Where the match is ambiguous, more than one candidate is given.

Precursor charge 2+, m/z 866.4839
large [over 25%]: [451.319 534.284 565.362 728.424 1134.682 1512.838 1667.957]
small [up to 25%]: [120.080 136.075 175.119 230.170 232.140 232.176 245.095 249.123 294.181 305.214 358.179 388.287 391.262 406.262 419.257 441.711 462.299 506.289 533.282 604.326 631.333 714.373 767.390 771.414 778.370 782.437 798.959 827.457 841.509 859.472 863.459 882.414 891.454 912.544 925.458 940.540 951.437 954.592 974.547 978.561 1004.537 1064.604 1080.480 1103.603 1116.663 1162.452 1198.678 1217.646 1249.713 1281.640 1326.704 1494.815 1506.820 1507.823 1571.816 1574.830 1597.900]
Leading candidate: (tmtpro)-NDPM(ox)LLYNK(tmtpro)
Estimated probability: 99%
Other possibilities: nothing close
Mods: a TMTpro tag on the N-terminus, oxidation on M4 and a TMTpro tag on K9
Chemical formula: C65[13C]14H128N14[15N]4O22S
Monoisotopic mass: 1730.9522 Da
Precursor mass error: +0.6 ppm
Bonds covered: 8 of 8
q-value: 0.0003
Residues whose order the peaks leave open: none
Ion assignments: 136.075 is immonium Y | 245.095 is PM(ox) internal | 305.214 is tag ion | 358.179 is PM(ox)L internal | 391.262 is a1 | 419.257 is b1 | 451.319 is y1 | 506.289 is a2 | 534.284 is b2 | 565.362 is y2 | 631.333 is b3 | 714.373 is b4-CH4SO | 728.424 is y3 | 778.370 is b4 | 827.457 is b5-CH4SO | 841.509 is y4 | 863.459 is a5 | 891.454 is b5 | 940.540 is b6-CH4SO | 954.592 is y5 | 1004.537 is b6 | 1103.603 is b7-CH4SO | 1134.682 is y7-CH4SO | 1198.678 is y7 | 1217.646 is b8-CH4SO | 1249.713 is y8-CH4SO | 1281.640 is b8

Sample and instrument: Sample origin: Mus musculus. Sample details: strain: C57BL/6J; genotype: wild type; mixed in run: ages 6, 15, 24 and 30 months. Protease for the digest: trypsin. MS used: Orbitrap Fusion Lumos.